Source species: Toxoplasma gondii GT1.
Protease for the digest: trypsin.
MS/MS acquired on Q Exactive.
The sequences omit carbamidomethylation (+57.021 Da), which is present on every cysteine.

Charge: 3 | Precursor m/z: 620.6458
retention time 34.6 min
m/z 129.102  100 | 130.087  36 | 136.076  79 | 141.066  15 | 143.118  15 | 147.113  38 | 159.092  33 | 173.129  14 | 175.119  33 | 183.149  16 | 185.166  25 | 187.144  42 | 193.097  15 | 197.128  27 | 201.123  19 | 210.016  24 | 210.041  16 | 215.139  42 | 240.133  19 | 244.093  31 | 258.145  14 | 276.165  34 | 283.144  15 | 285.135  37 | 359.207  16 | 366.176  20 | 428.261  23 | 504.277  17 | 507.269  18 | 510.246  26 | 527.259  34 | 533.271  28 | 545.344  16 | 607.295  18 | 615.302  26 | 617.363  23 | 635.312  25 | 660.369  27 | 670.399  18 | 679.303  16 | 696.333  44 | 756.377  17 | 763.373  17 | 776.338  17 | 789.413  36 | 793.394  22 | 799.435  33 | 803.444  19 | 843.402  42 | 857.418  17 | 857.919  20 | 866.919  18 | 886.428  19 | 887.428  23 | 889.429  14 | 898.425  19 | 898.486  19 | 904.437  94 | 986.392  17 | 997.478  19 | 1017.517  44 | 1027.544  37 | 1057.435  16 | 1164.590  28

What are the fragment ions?
y1	147.113
y4	545.344
y5	660.369
y6	789.413
y7	904.437
y8	1017.517
y9	1164.590
b2	258.145
b4	533.271
b5	696.333
b6	843.402
b13++	857.418
y1-H2O	129.102
y1-NH3	130.087
y7-H2O	886.428
b2-H2O	240.133
b5-NH3	679.303
b8-H2O++	527.259
Y immonium	136.076
b13++ isotope	857.919

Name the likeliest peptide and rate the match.
KEQFYFLDEDRLEK - very high

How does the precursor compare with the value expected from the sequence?
Theoretical m/z = 620.6440, thus error = +2.9 ppm.

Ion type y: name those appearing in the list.
y1, y4, y5, y6, y7, y8 and y9.

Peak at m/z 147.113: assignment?
The ion y1 gives the peak at m/z 147.113; it corresponds to the last residue (K), charge 1+.

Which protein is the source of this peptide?
Proteasome subunit alpha type (TGGT1_258150, A0A125YZI1), residues 211 to 224.